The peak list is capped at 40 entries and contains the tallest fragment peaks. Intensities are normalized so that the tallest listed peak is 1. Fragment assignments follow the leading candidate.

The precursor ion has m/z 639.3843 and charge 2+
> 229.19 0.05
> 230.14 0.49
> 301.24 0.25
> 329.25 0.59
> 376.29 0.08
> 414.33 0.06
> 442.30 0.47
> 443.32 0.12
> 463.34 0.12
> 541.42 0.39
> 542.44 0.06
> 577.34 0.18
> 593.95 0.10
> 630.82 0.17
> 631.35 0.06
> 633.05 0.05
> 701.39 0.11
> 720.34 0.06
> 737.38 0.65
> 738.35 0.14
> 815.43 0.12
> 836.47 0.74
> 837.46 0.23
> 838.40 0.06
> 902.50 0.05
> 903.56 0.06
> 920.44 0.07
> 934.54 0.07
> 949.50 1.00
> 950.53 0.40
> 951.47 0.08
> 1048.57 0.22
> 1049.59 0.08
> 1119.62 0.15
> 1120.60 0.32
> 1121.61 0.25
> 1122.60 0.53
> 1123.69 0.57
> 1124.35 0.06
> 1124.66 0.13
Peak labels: y1 (376.29), y2 (463.34), y3 (577.34), y4 (737.38), y5 (836.47), y6 (949.50), b1 (329.25), b2 (442.30), b3 (541.42), b4 (701.39), b5 (815.43), b6 (902.50), y4-17 (720.34), a1 (301.24), a2 (414.33), b2 13C (443.32), b3 13C (542.44), y4 13C (738.35), y5 13C (837.46), y6 13C (950.53)
Peptide: (tmt)-VIVC(cam)NSK(tmt) - 0.99
Modified residues: a TMT 6/10/11-plex tag on the N-terminus, carbamidomethylation on C4 and a TMT 6/10/11-plex tag on K7
Elemental formula: C50[13C]8H102N12[15N]2O15S
Theoretical neutral mass: 1276.7579 Da
Cleavages seen: 6 of 6
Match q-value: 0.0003
Source protein: Galectin (LGALS3, A6QLZ0)
Position in protein: 185-191
Protein's organism: Bos taurus

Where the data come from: Species listed for the study: Homo sapiens and Bos taurus. Sample conditions: material: eye lens; extract: tryptic peptides, high-pH reversed-phase fraction; fraction: 4. The protease used was trypsin. The instrument was Orbitrap Fusion Lumos, and the fragmentation method was CID. Fragment tolerance: 0.5 m/z.